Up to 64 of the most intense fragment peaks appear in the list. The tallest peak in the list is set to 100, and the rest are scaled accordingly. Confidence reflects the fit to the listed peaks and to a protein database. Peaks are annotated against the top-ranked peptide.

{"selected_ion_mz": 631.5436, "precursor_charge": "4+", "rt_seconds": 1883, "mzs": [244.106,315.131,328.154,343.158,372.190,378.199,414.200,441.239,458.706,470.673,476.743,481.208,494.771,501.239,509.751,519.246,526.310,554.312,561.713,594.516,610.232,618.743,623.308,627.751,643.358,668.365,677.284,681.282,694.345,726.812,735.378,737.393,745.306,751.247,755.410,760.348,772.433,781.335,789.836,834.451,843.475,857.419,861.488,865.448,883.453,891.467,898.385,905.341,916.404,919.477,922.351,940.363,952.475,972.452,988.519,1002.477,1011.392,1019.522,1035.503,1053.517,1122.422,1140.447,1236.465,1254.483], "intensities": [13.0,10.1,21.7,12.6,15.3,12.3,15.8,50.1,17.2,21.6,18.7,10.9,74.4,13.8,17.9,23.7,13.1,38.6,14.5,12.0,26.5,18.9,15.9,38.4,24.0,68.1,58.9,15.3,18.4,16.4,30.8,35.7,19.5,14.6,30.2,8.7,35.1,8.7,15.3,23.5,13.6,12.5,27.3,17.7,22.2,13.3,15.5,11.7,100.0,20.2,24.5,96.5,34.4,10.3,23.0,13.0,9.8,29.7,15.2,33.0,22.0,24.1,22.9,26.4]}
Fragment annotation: [(519.246, "y4+"), (916.404, "y8+"), (458.706, "y8++"), (1140.447, "y10+"), (1254.483, "y11+"), (627.751, "y11++"), (677.284, "y12++"), (726.812, "y13++"), (441.239, "b4+"), (554.312, "b5+"), (668.365, "b6+"), (883.453, "b8+"), (372.190, "y3-H2O+"), (501.239, "y4-H2O+"), (745.306, "y6-NH3+"), (898.385, "y8-H2O+"), (1122.422, "y10-H2O+"), (561.713, "y10-H2O++"), (1236.465, "y11-H2O+"), (618.743, "y11-H2O++"), (737.393, "b7-H2O+"), (865.448, "b8-H2O+"), (952.475, "b9-H2O+"), (1053.517, "b10-H2O+"), (328.154, "PTE internal")]
Peptide call: IPTELNSQSTVVNEAPGNEEENK plus an aluminium ion in place of three protons (+23.958 Da), site not determined
Probability correct: 0.40
Lower-ranked matches: other - 0.60

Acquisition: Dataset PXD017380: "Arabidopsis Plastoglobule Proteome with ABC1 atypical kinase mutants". Species of origin: Arabidopsis thaliana. Experimental condition: strain: Col-0; time: 2.5 weeks growth; medium: soil, 16 hour photoperiod. Protein cleavage by trypsin. Mass spectrometer used: Q Exactive.